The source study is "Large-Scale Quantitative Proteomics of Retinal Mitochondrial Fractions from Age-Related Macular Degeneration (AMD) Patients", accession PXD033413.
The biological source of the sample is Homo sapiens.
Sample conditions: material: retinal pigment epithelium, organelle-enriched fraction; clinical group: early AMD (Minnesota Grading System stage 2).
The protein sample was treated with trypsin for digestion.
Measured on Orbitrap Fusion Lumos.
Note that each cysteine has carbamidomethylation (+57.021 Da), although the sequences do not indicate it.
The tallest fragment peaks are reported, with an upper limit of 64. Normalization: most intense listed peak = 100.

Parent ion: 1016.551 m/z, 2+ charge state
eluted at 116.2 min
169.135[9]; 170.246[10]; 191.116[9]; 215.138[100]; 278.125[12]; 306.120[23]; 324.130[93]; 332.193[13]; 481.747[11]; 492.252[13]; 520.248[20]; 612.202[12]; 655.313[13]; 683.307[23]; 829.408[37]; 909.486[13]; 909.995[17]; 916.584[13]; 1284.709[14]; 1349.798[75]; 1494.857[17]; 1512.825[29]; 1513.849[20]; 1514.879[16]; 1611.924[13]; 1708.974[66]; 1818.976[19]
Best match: EGHPVYPQLRPGYIPIPV (confidence 0.90)
Chemical formula: C97H146N24O24
Monoisotopic mass: 2031.0942 Da
Intensity explained: 66%
Bond coverage: 5 of 17
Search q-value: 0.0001
Source protein: BAG family molecular chaperone regulator 3 (BAG3, O95817)
Location: 81-98
Protein's organism: Homo sapiens
Ions assigned: 215.138 y2, 324.130 b3, 1349.798 y12, 1708.974 y15, 306.120 b3-H2O, 683.307 b6, 520.248 b5, 909.995 b16++ iso1, 1611.924 y14, 655.313 a6, 492.252 a5, 909.486 b16++